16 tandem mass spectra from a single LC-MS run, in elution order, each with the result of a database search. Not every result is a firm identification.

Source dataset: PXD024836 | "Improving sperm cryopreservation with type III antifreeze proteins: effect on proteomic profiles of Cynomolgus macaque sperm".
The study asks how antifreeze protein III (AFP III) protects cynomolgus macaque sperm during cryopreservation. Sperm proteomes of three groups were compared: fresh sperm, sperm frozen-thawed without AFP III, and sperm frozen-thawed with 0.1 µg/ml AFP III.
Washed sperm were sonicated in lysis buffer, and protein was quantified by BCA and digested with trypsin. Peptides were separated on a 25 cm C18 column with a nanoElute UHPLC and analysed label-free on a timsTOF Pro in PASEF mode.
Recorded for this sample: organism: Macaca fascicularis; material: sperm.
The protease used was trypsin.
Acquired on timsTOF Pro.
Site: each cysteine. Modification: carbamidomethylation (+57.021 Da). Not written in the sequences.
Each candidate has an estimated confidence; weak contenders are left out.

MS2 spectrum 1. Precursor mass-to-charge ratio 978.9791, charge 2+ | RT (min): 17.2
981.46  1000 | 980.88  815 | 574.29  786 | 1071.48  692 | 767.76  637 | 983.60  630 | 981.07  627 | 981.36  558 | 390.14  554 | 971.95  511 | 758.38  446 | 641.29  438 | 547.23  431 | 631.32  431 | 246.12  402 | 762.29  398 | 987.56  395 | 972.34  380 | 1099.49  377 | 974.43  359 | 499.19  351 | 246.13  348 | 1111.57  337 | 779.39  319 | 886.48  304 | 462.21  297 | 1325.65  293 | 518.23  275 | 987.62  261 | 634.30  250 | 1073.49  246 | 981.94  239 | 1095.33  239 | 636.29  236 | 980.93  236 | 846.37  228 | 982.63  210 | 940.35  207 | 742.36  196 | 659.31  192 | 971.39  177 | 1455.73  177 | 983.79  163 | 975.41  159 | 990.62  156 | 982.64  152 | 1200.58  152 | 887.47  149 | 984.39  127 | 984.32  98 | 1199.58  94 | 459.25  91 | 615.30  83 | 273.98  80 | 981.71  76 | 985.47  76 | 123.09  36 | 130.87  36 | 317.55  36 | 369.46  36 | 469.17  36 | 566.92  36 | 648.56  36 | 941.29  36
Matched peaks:
634.30: y5
846.37: y7
974.43: y9
1071.48: y10
1199.58: y11
659.31: b6
758.38: b7
886.48: b8
1111.57: b11
641.29: b6-H2O
246.13: a2
631.32: a6
Suggested sequence: ICQTVGVKPGAPDEAVCR [probable, 90%]

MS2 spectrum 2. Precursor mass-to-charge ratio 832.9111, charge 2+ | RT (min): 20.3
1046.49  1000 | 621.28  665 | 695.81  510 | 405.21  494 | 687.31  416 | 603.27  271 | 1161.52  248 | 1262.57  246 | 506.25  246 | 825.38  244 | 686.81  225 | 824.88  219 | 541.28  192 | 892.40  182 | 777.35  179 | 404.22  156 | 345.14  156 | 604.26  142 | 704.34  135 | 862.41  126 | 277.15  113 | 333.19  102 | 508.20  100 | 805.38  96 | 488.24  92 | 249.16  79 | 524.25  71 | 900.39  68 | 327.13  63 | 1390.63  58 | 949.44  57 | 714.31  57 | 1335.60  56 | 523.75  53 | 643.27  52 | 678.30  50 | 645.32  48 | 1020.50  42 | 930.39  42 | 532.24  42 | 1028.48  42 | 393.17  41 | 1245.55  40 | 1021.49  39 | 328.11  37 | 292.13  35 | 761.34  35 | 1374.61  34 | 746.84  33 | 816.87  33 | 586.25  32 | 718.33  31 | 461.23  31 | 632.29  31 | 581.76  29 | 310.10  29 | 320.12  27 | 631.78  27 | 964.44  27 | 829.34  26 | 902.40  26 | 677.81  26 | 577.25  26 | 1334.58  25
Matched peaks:
632.29: y6
892.40: y8
1020.50: y9
532.24: b5
645.32: b6
777.35: y7-H2O
Suggested sequence: MVTEALKPYSSEGPR [probable, 90%]

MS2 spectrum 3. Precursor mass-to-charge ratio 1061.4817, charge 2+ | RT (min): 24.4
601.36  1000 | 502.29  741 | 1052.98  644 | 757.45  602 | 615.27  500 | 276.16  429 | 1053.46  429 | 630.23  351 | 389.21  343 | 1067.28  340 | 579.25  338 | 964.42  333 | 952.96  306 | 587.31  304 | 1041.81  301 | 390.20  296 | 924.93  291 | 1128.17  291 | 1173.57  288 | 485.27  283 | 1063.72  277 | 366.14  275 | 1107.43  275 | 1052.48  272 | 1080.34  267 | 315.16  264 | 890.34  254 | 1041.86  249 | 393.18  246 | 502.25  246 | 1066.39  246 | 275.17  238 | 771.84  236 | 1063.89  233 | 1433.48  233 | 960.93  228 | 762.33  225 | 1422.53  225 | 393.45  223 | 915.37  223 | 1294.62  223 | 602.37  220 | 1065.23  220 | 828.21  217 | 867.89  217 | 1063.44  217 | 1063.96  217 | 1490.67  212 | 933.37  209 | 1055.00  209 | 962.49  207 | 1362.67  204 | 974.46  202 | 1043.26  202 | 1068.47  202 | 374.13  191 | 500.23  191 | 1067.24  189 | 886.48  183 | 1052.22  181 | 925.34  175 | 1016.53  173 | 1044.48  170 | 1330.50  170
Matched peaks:
275.17: y3
502.29: y5
601.36: y6
757.45: y8
886.48: y9
1490.67: y15
974.46: y19++
389.21: b4
933.37: b9
1107.43: b11
1422.53: b14
485.27: y5-NH3
615.27: b6-NH3
915.37: b9-H2O
1052.48: precursor-H2O++
1052.98: precursor-NH3++
Suggested sequence: SSTINEEDGSSEEGVVINAGK [secure, 99%]

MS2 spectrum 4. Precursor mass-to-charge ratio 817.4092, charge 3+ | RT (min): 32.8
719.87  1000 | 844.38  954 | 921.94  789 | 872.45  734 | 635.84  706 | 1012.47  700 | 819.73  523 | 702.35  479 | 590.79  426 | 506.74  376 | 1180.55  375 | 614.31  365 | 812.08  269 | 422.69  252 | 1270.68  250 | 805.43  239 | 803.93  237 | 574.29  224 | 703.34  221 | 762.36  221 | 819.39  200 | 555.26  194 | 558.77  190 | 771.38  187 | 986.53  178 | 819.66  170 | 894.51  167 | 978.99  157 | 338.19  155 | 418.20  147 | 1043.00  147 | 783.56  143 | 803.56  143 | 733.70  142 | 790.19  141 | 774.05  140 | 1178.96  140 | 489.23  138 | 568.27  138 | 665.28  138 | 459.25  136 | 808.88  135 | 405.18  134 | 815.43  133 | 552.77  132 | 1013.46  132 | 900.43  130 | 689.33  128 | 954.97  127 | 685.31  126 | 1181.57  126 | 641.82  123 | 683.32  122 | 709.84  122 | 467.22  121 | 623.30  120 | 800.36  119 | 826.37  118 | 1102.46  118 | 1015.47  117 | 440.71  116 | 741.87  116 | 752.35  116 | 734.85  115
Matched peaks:
574.29: y5
702.35: y6
815.43: y7
872.45: y8
1270.68: y12
635.84: y12++
719.87: y14++
803.93: y16++
405.18: b3
844.38: b8
422.69: b8++
1012.47: b10
506.74: b10++
555.26: b11++
1180.55: b12
590.79: b12++
685.31: y6-NH3
826.37: b8-H2O
Suggested sequence: M[+15.9949]KEPSSPAPAPAPSTLGLQDGNLR [probable, 90%]

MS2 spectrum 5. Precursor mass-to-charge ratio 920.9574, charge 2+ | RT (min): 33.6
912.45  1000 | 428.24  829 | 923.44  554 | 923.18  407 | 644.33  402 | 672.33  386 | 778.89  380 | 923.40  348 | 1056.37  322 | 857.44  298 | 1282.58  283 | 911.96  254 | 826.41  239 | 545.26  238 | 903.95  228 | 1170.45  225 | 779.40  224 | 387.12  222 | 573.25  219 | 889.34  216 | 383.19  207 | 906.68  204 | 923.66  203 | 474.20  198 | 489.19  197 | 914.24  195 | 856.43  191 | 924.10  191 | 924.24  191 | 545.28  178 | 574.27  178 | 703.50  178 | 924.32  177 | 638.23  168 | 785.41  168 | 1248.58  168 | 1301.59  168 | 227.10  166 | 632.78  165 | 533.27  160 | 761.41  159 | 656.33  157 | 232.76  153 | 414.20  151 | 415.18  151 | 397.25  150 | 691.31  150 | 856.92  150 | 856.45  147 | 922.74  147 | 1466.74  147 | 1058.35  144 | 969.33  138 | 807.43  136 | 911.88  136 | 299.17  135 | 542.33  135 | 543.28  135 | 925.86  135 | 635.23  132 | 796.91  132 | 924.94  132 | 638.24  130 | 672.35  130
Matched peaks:
428.24: y4
1248.58: y11
856.45: y15++
672.33: y12-H2O++
1282.58: b11-H2O
911.96: precursor-H2O++
912.45: precursor-NH3++
Suggested sequence: ERPPLPACEYSLPSPK [uncertain, 60%]

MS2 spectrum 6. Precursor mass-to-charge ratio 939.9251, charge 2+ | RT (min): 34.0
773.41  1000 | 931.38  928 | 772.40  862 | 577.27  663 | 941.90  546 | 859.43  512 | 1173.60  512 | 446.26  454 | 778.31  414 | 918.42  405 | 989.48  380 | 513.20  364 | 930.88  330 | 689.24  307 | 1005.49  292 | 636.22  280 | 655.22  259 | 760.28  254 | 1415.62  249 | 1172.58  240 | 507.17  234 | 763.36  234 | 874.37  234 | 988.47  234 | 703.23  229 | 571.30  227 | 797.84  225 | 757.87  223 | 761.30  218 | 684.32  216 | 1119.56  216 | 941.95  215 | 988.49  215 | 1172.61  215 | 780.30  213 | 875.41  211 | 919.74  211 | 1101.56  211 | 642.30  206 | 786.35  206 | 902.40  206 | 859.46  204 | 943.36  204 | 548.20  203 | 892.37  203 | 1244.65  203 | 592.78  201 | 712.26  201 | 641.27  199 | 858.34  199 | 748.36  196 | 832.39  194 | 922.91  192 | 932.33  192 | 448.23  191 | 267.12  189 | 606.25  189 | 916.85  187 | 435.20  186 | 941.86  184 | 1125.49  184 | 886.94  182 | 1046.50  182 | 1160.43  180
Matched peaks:
577.27: y5
1046.50: y10
875.41: y17++
641.27: b6-H2O
Suggested sequence: EEDATLSSPAVAMPTM[+15.9949]GR [uncertain, 60%]

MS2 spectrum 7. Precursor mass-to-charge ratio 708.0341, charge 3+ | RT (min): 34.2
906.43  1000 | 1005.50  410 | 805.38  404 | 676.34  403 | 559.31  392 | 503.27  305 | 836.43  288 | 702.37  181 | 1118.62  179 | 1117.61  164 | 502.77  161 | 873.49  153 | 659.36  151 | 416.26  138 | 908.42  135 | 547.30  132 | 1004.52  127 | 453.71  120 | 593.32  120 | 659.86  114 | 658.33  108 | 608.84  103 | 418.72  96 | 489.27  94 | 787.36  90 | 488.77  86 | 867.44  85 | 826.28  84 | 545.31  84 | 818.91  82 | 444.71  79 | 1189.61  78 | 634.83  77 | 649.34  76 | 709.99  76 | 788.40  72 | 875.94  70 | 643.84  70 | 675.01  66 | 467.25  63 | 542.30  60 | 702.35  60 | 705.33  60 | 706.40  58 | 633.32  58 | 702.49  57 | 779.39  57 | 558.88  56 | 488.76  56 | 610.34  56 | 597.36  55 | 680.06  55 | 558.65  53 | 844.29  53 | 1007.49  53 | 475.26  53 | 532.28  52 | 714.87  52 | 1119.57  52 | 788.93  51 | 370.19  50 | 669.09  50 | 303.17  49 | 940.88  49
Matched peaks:
416.26: y3
547.30: y4
676.34: y5
805.38: y6
906.43: y7
453.71: y7++
1005.50: y8
1189.61: y10
643.84: y11++
836.43: b8
418.72: b8++
467.25: b9++
1004.52: b10
502.77: b10++
1117.61: b11
559.31: b11++
608.84: b12++
659.36: b13++
788.40: b15++
658.33: y5-H2O
787.36: y6-H2O
634.83: y11-H2O++
714.87: b14-H2O++
779.39: b15-H2O++
1118.62: b11 iso1
Suggested sequence: MLKPHGTAPALVTEEMLQR [secure, 99%]

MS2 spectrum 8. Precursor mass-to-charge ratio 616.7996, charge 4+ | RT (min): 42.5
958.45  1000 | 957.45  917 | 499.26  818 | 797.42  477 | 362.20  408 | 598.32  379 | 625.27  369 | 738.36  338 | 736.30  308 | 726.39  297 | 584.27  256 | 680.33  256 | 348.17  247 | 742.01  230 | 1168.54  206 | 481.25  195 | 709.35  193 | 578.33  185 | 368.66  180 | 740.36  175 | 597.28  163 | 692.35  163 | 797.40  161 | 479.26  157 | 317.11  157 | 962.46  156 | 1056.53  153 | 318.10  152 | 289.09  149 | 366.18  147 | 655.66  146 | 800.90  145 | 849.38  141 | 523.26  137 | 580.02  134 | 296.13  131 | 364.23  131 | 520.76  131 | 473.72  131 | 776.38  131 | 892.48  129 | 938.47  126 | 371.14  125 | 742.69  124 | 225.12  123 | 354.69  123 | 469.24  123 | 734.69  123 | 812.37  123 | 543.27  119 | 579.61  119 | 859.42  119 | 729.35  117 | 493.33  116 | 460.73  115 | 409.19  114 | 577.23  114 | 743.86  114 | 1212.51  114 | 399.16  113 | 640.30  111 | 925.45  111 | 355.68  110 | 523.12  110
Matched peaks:
362.20: y3
499.26: y4
598.32: y5
726.39: y6
797.42: y7
957.45: y8
1056.53: y9
729.35: b6
481.25: y4-H2O
709.35: y6-NH3
354.69: y6-H2O++
859.42: y15-H2O++
225.12: b2-NH3
849.38: b7-NH3
962.46: b8-NH3
925.45: b16-NH3++
317.11: internal-SND
364.23: internal-LHI
479.26: internal-DLHI
958.45: y8 iso1
Suggested sequence: LQCVDLHIISNDVCAQVHSQK [probable, 90%]

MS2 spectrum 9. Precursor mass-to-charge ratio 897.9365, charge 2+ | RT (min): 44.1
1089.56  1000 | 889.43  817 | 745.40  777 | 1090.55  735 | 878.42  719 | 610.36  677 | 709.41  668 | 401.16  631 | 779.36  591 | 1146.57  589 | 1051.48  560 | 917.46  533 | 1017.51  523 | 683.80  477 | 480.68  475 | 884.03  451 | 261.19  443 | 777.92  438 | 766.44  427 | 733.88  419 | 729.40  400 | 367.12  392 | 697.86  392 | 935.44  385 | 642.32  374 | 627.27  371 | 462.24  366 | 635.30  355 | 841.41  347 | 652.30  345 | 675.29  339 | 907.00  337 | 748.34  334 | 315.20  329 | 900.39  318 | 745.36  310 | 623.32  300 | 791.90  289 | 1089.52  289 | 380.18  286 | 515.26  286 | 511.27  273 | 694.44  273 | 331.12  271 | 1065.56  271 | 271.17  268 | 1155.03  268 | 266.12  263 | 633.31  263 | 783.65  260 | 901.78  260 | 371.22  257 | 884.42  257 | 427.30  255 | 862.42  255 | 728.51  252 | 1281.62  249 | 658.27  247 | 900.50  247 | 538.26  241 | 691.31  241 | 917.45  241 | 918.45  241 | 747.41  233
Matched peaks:
745.40: y7
917.46: y9
1281.62: y12
697.86: y13++
841.41: y16++
401.16: b4
779.36: b7
878.42: b8
935.44: b9
917.45: b9-H2O
889.43: precursor-NH3++
918.45: b9-H2O iso1
Suggested sequence: [+42.0106]-ASEALHQVGDGEEAVLK [probable, 90%]

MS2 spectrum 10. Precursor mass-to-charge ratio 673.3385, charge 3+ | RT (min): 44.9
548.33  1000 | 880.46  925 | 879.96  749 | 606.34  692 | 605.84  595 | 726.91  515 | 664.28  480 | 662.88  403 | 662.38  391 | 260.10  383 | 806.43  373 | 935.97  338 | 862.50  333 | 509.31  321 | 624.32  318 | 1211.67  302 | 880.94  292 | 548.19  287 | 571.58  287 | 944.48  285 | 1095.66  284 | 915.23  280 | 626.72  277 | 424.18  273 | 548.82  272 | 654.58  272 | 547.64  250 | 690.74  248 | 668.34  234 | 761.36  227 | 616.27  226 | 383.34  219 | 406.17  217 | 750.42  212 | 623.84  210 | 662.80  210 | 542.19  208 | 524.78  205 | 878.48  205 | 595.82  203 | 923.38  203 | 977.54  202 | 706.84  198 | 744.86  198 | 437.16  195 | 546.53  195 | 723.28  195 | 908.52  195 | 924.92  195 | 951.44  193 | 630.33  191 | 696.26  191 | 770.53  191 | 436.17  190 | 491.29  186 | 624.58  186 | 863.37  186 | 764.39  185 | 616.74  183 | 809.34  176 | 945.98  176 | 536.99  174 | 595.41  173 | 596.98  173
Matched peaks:
1095.66: y10
548.33: y10++
605.84: y11++
662.38: y12++
806.43: y14++
879.96: y15++
260.10: b2
923.38: b7
491.29: y9-NH3++
606.34: y11++ iso1
662.88: y12++ iso1
880.46: y15++ iso1
Suggested sequence: MQFCQLDPSRPPLTISK [probable, 90%]

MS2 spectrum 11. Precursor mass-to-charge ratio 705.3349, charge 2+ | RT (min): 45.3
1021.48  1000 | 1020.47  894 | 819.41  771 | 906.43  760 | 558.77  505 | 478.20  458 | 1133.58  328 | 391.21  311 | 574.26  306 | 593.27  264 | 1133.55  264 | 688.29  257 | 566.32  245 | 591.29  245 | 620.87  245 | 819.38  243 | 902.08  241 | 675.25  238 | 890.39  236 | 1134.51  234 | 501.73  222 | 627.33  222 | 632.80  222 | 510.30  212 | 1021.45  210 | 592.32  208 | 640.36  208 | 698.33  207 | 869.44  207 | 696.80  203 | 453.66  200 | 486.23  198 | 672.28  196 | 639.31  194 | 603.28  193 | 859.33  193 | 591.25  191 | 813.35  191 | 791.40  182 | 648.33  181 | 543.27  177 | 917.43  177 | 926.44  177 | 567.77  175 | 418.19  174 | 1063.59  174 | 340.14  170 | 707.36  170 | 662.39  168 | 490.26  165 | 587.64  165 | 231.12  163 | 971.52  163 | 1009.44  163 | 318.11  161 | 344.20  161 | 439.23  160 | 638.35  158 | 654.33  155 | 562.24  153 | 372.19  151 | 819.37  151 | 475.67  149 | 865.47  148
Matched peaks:
478.20: y4
819.41: y7
906.43: y8
1020.47: y9
1133.58: y10
591.29: b5
819.38: b7
574.26: y5-NH3
501.73: y9-H2O++
558.77: y10-NH3++
372.19: b3-H2O
486.23: b4-H2O
688.29: b6-H2O
Suggested sequence: EFLNSDLLEDSK [probable, 90%]

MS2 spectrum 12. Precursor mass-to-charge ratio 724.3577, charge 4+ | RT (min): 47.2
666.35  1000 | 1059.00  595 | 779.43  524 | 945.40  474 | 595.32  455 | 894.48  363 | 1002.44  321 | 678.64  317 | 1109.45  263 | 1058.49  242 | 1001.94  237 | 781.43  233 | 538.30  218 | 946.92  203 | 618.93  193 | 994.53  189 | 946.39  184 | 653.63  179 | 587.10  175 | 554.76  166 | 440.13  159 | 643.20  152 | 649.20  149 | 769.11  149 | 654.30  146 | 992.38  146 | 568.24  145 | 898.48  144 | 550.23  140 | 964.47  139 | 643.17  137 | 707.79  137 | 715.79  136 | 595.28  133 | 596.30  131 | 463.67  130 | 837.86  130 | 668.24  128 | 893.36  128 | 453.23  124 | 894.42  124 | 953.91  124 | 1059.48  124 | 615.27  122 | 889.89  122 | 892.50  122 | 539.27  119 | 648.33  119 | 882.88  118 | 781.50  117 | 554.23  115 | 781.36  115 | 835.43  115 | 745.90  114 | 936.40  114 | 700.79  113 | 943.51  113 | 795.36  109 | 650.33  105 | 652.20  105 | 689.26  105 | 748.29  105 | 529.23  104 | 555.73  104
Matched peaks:
538.30: y4
595.32: y5
666.35: y6
779.43: y7
529.23: b4
689.26: b5
1109.45: b9
837.86: b14++
945.40: b16++
1001.94: b17++
1058.49: b18++
648.33: y6-H2O
835.43: y15-NH3++
992.38: b8-H2O
936.40: b16-H2O++
1002.44: b17++ iso1
1059.00: b18++ iso1
Suggested sequence: RQEDCGYTVVNSHQSQLLIAGYLSR [probable, 90%]

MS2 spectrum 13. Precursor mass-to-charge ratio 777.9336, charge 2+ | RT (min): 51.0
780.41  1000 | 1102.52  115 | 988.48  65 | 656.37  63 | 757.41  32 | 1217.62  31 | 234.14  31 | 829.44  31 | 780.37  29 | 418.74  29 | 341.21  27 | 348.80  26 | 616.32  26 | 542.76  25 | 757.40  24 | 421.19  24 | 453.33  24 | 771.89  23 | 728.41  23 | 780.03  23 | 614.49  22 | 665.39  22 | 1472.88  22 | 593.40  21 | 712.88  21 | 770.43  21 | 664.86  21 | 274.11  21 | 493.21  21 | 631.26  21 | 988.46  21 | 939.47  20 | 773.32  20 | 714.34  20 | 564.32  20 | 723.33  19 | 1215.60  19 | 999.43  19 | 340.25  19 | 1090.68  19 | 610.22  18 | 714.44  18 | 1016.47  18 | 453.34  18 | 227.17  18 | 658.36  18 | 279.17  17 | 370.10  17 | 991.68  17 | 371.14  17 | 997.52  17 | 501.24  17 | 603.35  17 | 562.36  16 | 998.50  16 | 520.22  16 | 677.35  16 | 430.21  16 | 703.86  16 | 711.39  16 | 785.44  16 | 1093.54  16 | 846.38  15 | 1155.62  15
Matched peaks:
656.37: y6
757.41: y7
988.48: y9
1102.52: y10
1215.60: y11
664.86: y12++
227.17: b2
340.25: b3
453.34: b4
542.76: y10-H2O++
712.88: y13-NH3++
Suggested sequence: LILLNCATPDAVVR [probable, 90%]

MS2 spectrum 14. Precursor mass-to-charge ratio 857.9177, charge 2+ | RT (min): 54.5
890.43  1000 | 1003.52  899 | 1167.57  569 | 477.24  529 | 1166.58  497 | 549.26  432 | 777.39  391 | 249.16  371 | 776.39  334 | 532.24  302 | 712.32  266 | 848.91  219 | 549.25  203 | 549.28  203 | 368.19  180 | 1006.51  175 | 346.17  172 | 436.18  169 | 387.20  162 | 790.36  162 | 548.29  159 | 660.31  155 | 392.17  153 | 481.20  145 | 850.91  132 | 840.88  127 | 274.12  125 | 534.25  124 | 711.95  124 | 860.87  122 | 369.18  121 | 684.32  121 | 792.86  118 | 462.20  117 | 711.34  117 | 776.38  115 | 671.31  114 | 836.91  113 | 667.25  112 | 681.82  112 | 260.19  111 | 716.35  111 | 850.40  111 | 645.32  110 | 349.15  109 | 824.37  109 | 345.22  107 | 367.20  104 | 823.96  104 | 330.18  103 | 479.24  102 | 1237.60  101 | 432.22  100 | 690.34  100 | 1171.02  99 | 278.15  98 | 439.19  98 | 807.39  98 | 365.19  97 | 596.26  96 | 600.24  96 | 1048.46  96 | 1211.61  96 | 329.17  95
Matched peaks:
260.19: y2
477.24: y4
548.29: y5
776.39: y7
890.43: y8
1003.52: y9
1166.58: y10
1237.60: y11
549.26: b5
712.32: b6
1167.57: b10
711.34: y13-NH3++
792.86: y14-NH3++
346.17: b3-H2O
532.24: b5-NH3
807.39: b7-H2O
249.16: a2
848.91: precursor-H2O++
274.12: internal-CI
Suggested sequence: LYSNAYLNDLAGCIK [secure, 99%]

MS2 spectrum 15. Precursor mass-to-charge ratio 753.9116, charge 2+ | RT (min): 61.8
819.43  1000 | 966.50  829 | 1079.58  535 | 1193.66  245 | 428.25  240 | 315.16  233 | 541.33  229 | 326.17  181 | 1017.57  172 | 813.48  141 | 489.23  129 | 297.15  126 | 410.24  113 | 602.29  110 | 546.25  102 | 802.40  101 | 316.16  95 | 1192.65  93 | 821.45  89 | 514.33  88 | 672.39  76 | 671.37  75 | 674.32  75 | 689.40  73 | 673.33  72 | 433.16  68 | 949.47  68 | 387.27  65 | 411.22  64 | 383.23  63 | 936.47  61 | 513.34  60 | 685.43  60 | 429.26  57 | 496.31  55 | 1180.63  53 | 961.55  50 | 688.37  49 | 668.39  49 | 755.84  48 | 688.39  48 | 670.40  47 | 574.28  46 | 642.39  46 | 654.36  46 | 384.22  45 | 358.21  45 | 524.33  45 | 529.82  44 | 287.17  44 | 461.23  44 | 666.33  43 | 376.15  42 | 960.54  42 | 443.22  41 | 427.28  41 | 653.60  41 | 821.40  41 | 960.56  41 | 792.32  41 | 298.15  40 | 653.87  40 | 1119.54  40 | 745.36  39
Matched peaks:
819.43: y7
966.50: y8
1079.58: y9
1192.65: y10
315.16: b3
428.25: b4
541.33: b5
688.39: b6
802.40: y7-NH3
949.47: y8-NH3
688.37: y12-NH3++
297.15: b3-H2O
410.24: b4-H2O
411.22: b4-NH3
671.37: b6-NH3
287.17: a3
513.34: a5
427.28: internal-SLLL
Suggested sequence: NSLLLFPNYNLAK [probable, 90%]

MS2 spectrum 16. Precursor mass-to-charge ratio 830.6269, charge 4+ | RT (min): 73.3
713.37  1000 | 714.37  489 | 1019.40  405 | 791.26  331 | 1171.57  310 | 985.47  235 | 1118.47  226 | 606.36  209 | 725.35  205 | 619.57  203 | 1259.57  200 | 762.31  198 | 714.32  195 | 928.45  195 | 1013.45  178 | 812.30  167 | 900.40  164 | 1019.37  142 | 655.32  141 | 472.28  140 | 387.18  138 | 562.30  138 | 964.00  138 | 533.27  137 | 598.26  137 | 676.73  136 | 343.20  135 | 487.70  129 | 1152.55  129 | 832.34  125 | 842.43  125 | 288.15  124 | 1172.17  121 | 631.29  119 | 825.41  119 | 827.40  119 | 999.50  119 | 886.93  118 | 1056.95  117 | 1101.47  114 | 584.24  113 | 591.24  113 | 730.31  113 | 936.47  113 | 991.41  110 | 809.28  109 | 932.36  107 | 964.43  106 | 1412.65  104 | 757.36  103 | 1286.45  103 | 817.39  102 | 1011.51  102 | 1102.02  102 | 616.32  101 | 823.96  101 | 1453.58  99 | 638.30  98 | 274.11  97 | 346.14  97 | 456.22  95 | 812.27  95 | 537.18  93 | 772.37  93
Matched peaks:
616.32: y5
713.37: y6
928.45: y8
985.47: y9
1171.57: y10
964.00: y18++
809.28: b9
1019.40: b11
1118.47: b12
456.22: y8-NH3++
791.26: b9-H2O
991.41: a11
Suggested sequence: STCSGDSGGPLVCDGVLQGITSWGSQPCALPR [probable, 90%]